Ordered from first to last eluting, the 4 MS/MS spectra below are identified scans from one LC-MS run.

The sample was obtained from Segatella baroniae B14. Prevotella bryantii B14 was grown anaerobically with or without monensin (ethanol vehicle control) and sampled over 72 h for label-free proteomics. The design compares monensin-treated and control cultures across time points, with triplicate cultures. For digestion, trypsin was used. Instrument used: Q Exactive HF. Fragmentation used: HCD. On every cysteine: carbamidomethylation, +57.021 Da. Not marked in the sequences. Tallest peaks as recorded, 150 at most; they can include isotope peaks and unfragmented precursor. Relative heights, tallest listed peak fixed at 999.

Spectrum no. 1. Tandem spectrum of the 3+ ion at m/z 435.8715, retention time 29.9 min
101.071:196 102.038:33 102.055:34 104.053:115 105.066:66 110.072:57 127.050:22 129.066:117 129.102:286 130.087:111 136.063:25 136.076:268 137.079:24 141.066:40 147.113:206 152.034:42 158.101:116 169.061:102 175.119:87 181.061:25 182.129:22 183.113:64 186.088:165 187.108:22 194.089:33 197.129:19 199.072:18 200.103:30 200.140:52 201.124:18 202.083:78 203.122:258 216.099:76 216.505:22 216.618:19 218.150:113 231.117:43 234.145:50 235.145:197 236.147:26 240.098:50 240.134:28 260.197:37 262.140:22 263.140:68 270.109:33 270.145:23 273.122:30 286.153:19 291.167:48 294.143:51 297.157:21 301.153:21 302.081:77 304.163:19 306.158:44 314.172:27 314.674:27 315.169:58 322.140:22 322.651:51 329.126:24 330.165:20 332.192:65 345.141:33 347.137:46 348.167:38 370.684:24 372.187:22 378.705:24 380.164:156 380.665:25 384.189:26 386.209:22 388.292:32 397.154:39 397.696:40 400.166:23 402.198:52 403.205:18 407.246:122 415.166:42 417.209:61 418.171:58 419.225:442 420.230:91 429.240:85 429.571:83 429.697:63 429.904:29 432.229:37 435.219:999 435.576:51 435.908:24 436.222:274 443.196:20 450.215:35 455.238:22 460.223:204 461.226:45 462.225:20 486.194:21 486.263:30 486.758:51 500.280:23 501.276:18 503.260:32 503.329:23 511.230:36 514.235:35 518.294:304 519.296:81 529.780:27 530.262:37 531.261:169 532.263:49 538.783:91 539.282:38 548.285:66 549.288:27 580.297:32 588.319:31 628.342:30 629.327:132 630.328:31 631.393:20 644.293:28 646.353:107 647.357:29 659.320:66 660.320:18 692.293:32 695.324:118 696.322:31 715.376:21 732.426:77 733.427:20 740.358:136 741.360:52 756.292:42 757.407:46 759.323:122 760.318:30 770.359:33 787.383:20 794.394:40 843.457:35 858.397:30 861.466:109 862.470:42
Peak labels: 136.076: immonium Y; 101.071: immonium Q; 186.088: b2; 380.164: y7 2+; 759.323: y7; 695.324: y7-CH4SO; 104.053: immonium M; 169.061: b2-NH3; 175.119: y1; 429.697: y8 2+; 110.072: immonium H; 322.651: y6 2+; 294.143: y5 2+; 794.394: y8-CH4SO; 397.696: y8-CH4SO 2+; 348.167: y7-CH4SO 2+; 530.262: b5-NH3; 511.230: y9 2+; 450.215: y4; 580.297: y6-CH4SO; 696.322: y7-CH4SO M+1; 858.397: y8; 644.293: y6; 380.665: y7 2+ M+1; 137.079: immonium Y M+1; 262.140: y5-CH4SO 2+
ID: GQVYVN[Deamidated]GHAM[Oxidation]GR (confidence 99%)
Calculated mass: 1304.5932 Da
Cleavages seen: 8 of 11
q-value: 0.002
Taxon: Segatella baroniae

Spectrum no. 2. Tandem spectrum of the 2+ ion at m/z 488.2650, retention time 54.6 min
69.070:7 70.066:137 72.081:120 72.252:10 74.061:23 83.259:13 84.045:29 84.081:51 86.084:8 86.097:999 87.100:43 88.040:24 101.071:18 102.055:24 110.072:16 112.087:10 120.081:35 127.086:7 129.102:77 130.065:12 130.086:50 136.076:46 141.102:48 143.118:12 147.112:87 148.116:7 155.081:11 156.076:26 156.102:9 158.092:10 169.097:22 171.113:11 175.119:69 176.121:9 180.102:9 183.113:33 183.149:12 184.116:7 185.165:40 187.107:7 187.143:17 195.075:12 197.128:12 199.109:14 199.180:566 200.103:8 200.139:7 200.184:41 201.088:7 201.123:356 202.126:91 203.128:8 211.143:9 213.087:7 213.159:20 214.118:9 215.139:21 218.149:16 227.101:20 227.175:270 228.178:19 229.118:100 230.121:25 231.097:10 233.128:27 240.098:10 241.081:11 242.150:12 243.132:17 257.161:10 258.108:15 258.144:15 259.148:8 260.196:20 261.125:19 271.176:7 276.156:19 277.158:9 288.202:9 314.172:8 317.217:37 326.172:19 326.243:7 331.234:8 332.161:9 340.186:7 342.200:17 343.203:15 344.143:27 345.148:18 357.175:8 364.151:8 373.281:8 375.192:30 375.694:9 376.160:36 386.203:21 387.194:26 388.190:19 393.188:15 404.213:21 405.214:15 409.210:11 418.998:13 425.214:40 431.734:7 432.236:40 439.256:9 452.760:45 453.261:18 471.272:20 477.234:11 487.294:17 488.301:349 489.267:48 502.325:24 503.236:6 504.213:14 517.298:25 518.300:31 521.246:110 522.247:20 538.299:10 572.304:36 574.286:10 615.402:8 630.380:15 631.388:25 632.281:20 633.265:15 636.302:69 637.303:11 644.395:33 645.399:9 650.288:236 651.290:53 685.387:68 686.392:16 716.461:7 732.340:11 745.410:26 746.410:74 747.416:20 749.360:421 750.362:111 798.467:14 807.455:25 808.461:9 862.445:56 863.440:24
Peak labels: 86.097: immonium L/I; 199.180: a2; 749.360: y5; 201.123: internal VE-CO; 227.175: b2; 650.288: y4; 72.081: immonium V; 750.362: y5 M+1; 521.246: y3; 229.118: internal VE; 202.126: internal VE-CO M+1; 175.119: y1; 862.445: y6; 651.290: y4 M+1; 87.100: immonium L/I M+1; 200.184: a2 M+1; 185.165: internal LV-CO; 376.160: y2-NH3; 84.045: immonium E-H2O; 230.121: internal VE M+1; 102.055: immonium E; 632.281: y4-H2O; 213.159: internal LV; 522.247: y3 M+1; 228.178: b2 M+1; 101.071: immonium Q; 342.200: internal LVE; 633.265: y4-NH3; 393.188: y2; 258.108: internal EQ; 158.092: y1-NH3; 112.087: immonium R-NH3; 240.098: internal EQ-H2O; 176.121: y1 M+1; 203.128: internal VE-CO M+2; 357.175: internal VEQ; 326.243: b3; 503.236: y3-H2O
ID: LLVEQW[Dioxidation]R (confidence 90%)
Calculated mass: 974.5185 Da
Cleavages seen: 6 of 6
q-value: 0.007
Taxon: Segatella baroniae

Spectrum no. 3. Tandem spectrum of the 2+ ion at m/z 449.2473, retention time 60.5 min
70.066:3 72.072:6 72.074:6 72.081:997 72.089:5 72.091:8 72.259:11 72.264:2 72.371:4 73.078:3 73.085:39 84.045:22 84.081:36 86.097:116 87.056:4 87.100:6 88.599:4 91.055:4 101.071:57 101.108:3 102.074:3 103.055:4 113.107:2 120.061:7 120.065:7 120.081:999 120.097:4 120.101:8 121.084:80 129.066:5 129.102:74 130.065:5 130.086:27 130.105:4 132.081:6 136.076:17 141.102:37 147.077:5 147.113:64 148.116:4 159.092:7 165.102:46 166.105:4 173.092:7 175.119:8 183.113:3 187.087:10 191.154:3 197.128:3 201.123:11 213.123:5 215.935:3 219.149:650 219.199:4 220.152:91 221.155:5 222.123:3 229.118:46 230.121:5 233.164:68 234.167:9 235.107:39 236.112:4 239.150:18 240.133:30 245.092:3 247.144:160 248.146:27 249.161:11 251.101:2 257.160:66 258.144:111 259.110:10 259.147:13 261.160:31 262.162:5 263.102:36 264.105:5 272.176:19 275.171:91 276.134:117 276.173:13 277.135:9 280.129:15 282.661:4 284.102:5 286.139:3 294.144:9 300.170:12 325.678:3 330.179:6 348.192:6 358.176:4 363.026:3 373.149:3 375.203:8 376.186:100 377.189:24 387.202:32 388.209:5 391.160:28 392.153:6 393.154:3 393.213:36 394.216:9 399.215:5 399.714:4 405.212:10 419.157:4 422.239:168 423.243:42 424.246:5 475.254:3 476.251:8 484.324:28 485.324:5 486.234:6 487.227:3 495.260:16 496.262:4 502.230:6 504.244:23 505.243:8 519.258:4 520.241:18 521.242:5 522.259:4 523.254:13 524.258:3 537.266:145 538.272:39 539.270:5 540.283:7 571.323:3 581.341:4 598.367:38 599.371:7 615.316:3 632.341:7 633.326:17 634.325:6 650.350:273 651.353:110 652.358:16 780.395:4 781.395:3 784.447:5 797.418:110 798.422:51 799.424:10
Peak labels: 120.081: immonium F; 72.081: immonium V; 219.149: a2; 650.350: y5; 422.239: y3; 247.144: b2; 537.266: y4; 276.134: internal FQ; 86.097: immonium L/I; 258.144: y2-NH3; 651.353: y5 M+1; 797.418: y6; 376.186: internal FLD; 275.171: y2; 220.152: a2 M+1; 121.084: immonium F M+1; 129.102: y1-H2O; 233.164: internal FL-CO; 257.160: y2-H2O; 147.113: y1; 101.071: immonium Q; 798.422: y6 M+1; 229.118: internal LD; 423.243: y3 M+1; 538.272: y4 M+1; 235.107: internal DF-CO; 84.081: immonium K-NH3; 263.102: internal DF; 261.160: internal FL; 391.160: internal DFQ; 130.086: y1-NH3; 248.146: b2 M+1; 377.189: internal FLD M+1; 504.244: internal LDFQ; 84.045: immonium Q-NH3; 520.241: y4-NH3; 633.326: y5-NH3; 652.358: y5 M+2; 523.254: internal FLDF; 276.173: y2 M+1; 259.147: y2-NH3 M+1; 201.123: internal LD-CO; 799.424: y6 M+2; 405.212: y3-NH3; 277.135: internal FQ M+1; 234.167: internal FL-CO M+1; 505.243: internal LDFQ M+1; 632.341: y5-H2O; 634.325: y5-NH3 M+1; 87.100: immonium L/I M+1; 399.215: y6 2+; 521.242: y4-NH3 M+1; 221.155: a2 M+2; 262.162: internal FL M+1; 230.121: internal LD M+1; 424.246: y3 M+2; 264.105: internal DF M+1; 519.258: y4-H2O; 148.116: y1 M+1; 780.395: y6-NH3; 399.714: y6 2+ M+1; 130.105: y1-H2O M+1; 236.112: internal DF-CO M+1; 325.678: y5 2+; 781.395: y6-NH3 M+1; 524.258: internal FLDF M+1; 475.254: b4; 101.108: immonium K; 102.074: immonium Q M+1
ID: VFLDFQK selected as M+1 (confidence 99%)
Calculated mass: 895.4804 Da
Cleavages seen: 6 of 6
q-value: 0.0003
Taxon: Segatella baroniae

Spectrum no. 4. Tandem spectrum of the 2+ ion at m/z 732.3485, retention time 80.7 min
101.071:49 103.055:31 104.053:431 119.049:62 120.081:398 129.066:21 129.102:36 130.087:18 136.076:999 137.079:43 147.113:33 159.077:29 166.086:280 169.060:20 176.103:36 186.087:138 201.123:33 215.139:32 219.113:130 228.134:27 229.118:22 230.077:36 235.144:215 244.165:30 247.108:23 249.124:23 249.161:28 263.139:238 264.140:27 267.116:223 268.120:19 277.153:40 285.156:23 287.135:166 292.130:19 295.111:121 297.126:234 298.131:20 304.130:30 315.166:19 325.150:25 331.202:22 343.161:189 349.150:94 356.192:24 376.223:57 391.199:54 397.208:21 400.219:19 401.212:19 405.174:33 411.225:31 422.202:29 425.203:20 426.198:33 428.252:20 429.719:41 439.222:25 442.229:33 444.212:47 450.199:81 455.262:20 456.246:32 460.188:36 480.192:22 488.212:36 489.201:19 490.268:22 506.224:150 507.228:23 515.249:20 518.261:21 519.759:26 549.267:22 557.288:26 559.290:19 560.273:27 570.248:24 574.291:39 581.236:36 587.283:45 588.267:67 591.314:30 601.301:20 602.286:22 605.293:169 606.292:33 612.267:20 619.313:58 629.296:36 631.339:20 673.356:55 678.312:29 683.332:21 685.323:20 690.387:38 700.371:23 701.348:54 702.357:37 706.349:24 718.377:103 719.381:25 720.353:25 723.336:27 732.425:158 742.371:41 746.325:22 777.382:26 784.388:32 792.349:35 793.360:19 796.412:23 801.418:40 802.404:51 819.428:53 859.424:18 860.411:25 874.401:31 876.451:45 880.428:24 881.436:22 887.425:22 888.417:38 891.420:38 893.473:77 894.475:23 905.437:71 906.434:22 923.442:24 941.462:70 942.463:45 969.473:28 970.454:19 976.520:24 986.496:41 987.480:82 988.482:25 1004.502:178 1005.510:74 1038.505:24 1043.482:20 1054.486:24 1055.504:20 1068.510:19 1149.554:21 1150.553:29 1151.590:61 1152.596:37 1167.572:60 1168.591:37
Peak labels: 136.076: immonium Y; 104.053: immonium M; 120.081: immonium F; 166.086: y1; 263.139: b2; 297.126: y2; 267.116: internal YM-CO; 235.144: a2; 343.161: internal LND; 1004.502: b9; 605.293: b5; 287.135: internal TGQ; 506.224: internal YLND; 186.087: internal GQ; 295.111: internal YM; 718.377: b6; 349.150: internal GQY; 987.480: b9-NH3; 450.199: internal TGQY; 1005.510: b9 M+1; 588.267: b5-NH3; 1167.572: b10; 376.223: b3; 391.199: internal YLN; 701.348: b6-NH3; 819.428: b7; 802.404: b7-NH3; 101.071: immonium Q; 876.451: b8; 587.283: b5-H2O; 137.079: immonium Y M+1; 986.496: b9-H2O; 277.153: internal YL; 801.418: b7-H2O; 690.387: a6; 702.357: b6-NH3 M+1; 460.188: y3; 230.077: internal ND; 606.292: b5 M+1; 201.123: internal DI-CO; 456.246: internal LNDI; 215.139: internal IT; 159.077: internal TG; 1150.553: b10-H2O M+1; 249.161: internal YL-CO; 228.134: internal LN; 723.336: p-H2O 2+; 264.140: b2 M+1; 988.482: b9-NH3 M+1; 719.381: b6 M+1; 507.228: internal YLND M+1; 700.371: b6-H2O; 229.118: internal DI; 490.268: b4; 480.192: internal GQYM; 1149.554: b10-H2O; 298.131: y2 M+1; 400.219: internal ITGQ; 268.120: internal YM-CO M+1; 292.130: internal QY; 859.424: b8-NH3
ID: VYLNDITGQYMF (confidence 99%)
Calculated mass: 1462.6803 Da
Cleavages seen: 10 of 11
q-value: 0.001
Taxon: Segatella baroniae